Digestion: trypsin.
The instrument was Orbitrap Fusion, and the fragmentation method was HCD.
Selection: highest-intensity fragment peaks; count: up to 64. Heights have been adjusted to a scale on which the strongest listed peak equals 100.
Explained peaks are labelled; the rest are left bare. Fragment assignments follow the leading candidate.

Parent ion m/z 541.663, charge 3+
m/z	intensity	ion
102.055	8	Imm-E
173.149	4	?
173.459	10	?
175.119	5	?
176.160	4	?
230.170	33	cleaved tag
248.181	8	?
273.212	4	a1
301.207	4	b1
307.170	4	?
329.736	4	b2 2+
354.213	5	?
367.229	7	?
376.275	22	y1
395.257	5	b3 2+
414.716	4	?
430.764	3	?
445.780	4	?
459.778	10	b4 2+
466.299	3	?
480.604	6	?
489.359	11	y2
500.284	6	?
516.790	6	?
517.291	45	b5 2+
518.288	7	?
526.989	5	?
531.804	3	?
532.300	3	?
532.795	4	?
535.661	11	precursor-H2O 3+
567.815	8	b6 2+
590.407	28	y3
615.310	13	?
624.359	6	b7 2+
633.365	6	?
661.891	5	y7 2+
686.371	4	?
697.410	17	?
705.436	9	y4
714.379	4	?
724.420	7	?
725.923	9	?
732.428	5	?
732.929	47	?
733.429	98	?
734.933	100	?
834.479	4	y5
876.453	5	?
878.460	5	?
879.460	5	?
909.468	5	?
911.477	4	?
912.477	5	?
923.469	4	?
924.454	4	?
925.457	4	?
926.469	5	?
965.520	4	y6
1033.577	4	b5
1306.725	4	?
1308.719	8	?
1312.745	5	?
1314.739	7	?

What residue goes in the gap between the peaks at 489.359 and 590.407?
A difference of 101.048 is observed; it matches threonine (T), residue mass 101.048.

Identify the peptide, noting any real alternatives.
(tmt)-AK(tmt)MEDTLK(tmt)
Confidence: 99%

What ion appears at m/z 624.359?
m/z 624.359 represents b7 2+, namely the first 7 residues (AKMEDTL), charge 2+.

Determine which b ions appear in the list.
b1, b2, b3, b4, b5, b6 and b7.